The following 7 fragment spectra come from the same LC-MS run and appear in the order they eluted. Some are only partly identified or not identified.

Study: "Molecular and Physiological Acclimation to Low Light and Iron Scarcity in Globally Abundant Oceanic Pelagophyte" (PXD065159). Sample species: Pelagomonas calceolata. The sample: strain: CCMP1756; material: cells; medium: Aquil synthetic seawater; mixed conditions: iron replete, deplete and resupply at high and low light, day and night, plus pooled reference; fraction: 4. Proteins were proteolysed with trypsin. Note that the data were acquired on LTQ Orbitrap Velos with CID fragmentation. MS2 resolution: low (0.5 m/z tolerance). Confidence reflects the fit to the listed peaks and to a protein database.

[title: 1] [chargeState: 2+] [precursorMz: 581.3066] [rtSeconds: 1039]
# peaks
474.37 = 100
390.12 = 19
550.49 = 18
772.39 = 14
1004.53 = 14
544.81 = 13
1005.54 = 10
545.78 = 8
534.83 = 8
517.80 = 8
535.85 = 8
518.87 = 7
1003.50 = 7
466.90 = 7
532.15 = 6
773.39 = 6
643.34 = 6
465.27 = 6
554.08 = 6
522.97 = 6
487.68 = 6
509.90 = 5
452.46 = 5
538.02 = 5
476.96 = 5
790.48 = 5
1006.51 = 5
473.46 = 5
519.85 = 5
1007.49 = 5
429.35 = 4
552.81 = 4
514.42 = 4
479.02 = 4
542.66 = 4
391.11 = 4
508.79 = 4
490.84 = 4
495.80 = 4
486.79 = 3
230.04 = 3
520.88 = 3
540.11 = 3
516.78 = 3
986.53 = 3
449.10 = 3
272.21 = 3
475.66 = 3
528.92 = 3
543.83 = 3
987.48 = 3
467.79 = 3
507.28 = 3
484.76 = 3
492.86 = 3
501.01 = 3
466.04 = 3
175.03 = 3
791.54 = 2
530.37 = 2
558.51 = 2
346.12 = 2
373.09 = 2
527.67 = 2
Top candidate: [+42.0106]-GDAK[+229.1629]ETGGR
Assignment confidence: 75%
Measured neutral mass: 1160.599 Da
Matched peaks: 175.03 y1, 390.12 y4, 474.37 y7(2+), 643.34 b4, 772.39 b5, 391.11 y4 M+1, 773.39 b5 M+1

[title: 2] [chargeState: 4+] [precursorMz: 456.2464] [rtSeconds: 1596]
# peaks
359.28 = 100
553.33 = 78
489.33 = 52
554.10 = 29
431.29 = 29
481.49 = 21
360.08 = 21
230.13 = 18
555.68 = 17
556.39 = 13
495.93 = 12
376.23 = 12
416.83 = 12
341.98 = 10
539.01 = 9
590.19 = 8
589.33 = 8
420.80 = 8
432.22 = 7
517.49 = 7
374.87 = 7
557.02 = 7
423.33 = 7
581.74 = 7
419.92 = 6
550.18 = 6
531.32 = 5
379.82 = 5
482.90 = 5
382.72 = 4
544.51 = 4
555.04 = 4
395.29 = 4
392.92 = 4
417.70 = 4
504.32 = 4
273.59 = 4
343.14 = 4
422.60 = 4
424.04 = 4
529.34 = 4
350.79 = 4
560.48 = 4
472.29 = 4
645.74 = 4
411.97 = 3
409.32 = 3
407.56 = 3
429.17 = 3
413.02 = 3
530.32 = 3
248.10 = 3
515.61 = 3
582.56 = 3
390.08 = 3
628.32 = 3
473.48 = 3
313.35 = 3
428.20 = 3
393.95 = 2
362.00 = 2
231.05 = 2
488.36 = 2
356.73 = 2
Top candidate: [+229.1629]-C[+57.0215]RVTDEDGQRK[+229.1629]
Assignment confidence: 98%
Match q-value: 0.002
Measured neutral mass: 1820.956 Da
Residues whose order the peaks leave open: C1-T4, G8-R10
Matched peaks: 376.23 y1, 416.83 y5(2+), 481.49 y6(2+), 539.01 y7(2+), 431.29 b5(2+), 495.93 b6(2+), 553.33 b7(2+), 359.28 y4(2+) or y1-NH3

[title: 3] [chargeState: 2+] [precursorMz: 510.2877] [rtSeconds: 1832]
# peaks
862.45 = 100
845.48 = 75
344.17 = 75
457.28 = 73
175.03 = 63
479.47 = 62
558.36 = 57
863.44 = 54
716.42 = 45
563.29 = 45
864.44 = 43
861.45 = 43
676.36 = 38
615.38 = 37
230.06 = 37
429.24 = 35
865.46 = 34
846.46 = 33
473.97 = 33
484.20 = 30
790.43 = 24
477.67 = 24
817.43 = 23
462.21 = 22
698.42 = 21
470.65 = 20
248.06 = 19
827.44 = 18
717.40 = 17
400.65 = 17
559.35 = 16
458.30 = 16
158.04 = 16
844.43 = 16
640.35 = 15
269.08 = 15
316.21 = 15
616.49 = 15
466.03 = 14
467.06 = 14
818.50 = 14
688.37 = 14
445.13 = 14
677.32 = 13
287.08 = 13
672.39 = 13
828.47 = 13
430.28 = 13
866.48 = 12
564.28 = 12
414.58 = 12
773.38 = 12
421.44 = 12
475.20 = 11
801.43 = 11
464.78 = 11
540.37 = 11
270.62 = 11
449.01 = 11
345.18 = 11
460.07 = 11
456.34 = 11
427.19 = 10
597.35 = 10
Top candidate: [+229.1629]-NITGTER
Assignment confidence: 95%
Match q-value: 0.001
Measured neutral mass: 1018.561 Da
Residues whose order the peaks leave open: none
Matched peaks: 175.03 y1, 462.21 y4, 563.29 y5, 676.36 y6, 344.17 b1, 457.28 b2, 558.36 b3, 615.38 b4, 716.42 b5, 845.48 b6, 540.37 b3-H2O, 597.35 b4-H2O, 698.42 b5-H2O, 827.44 b6-H2O, 316.21 a1, 429.24 a2, 458.30 b2 M+1, 559.35 b3 M+1, 564.28 y5 M+1, 616.49 b4 M+1, 677.32 y6 M+1, 717.40 b5 M+1, 846.46 b6 M+1

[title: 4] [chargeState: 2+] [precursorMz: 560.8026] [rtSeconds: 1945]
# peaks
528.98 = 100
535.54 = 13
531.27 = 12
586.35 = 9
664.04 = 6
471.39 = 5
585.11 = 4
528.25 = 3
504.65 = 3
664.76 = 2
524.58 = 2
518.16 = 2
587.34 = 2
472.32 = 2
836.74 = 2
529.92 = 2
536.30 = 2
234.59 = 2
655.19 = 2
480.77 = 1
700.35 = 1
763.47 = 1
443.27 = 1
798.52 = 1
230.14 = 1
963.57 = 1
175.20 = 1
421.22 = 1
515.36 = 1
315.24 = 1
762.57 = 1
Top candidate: [+229.1629]-GAIDTVC[+57.0215]R
Assignment confidence: 40%
Measured neutral mass: 1119.591 Da
Matched peaks: 535.54 y4, 471.39 b3, 586.35 b4, 518.16 y4-NH3, 472.32 b3 M+1, 587.34 b4 M+1

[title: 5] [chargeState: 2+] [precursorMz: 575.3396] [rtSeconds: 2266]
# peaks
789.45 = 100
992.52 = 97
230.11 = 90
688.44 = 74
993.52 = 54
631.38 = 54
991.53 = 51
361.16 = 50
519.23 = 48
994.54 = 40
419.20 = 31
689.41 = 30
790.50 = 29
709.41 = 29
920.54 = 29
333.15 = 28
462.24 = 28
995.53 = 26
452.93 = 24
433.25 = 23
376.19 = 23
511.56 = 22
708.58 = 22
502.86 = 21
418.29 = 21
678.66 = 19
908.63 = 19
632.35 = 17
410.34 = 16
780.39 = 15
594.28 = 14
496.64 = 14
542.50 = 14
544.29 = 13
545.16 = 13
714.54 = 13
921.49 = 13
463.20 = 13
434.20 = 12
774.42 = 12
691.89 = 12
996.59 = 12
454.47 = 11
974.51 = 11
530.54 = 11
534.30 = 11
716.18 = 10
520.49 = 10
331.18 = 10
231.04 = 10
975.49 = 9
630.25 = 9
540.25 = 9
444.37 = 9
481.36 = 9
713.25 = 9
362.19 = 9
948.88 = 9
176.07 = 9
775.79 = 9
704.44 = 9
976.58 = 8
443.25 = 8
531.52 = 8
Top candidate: [+229.1629]-MTGPTGK[+229.1629]
Assignment confidence: 95%
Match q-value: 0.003
Measured neutral mass: 1148.665 Da
Residues whose order the peaks leave open: none
Matched peaks: 376.19 y1, 433.25 y2, 534.30 y3, 631.38 y4, 688.44 y5, 789.45 y6, 361.16 b1, 462.24 b2, 519.23 b3, 774.42 b6, 333.15 a1, 362.19 b1 M+1, 632.35 y4 M+1, 689.41 y5 M+1, 790.50 y6 M+1

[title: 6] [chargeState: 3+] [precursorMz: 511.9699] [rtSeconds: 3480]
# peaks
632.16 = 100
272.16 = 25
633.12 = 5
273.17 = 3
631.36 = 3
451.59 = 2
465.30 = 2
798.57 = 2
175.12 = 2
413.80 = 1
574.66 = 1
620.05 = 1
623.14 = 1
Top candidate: [+229.1629]-VAILGDLHVDPR
Assignment confidence: 90%
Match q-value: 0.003
Measured neutral mass: 1532.888 Da
Residues whose order the peaks leave open: V1-D6, L7-D10
Matched peaks: 175.12 y1, 272.16 y2, 798.57 b6, 632.16 b10(2+)

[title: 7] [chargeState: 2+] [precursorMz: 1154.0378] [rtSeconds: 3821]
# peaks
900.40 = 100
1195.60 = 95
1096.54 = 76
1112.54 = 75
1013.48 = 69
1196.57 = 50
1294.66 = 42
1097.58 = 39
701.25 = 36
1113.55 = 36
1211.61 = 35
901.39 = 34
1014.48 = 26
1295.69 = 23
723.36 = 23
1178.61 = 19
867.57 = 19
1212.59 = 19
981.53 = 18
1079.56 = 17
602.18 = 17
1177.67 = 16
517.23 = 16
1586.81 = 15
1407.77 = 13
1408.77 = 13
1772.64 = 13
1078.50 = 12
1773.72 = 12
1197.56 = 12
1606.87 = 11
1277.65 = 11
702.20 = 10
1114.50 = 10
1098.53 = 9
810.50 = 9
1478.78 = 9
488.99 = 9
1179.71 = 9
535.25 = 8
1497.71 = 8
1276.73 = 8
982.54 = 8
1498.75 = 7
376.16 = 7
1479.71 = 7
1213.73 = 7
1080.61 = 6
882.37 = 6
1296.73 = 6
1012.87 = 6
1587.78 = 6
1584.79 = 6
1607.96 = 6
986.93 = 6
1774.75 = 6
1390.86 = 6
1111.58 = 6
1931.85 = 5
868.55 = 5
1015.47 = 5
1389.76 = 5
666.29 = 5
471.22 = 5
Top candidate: none found
Measured neutral mass: 2306.061 Da